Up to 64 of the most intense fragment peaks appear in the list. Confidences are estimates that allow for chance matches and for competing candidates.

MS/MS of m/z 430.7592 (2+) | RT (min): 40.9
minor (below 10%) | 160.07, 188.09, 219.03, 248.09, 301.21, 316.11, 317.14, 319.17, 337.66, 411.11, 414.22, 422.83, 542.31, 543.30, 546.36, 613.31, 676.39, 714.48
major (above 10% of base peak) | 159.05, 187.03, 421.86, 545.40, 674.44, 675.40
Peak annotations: {"y2": 248.09, "y3": 319.17, "y5": 545.40, "y6": 674.44, "y6++": 337.66, "b2": 187.03, "b3": 316.11, "b5": 542.31, "b6": 613.31, "b7": 714.48, "y3-H2O": 301.21, "y4-H2O": 414.22, "a2": 159.05, "prec-H2O++": 421.86, "b5 M+1": 543.30, "y5 M+1": 546.36, "y6 M+1": 675.40}
Rank 1: SVELIATK
Estimated probability: 99%
Other contenders: none in contention
Mods: none | Formula: C38H69N9O13 | Theoretical neutral mass: 859.5015 Da | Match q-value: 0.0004 | Precursor neutral mass: 859.504 Da

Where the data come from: The study's record names Streptococcus agalactiae FSL S3-026 and Streptococcus dysgalactiae subsp. equisimilis SK1249. The study examines how the multidomain architecture of the Streptococcus dysgalactiae phage endolysin PlySK1249 (amidase, LysM binding and CHAP endopeptidase domains) contributes to lysis and how host cell wall proteases cleave it. LC-MS/MS was used for three purposes: peptidoglycan digests from the full enzyme and truncated constructs, gel bands of proteolysed endolysin, and size-exclusion fractions of a cell wall protein extract, to identify the proteases. Digested with trypsin. Low-resolution MS/MS; allow 0.5 m/z on fragment masses.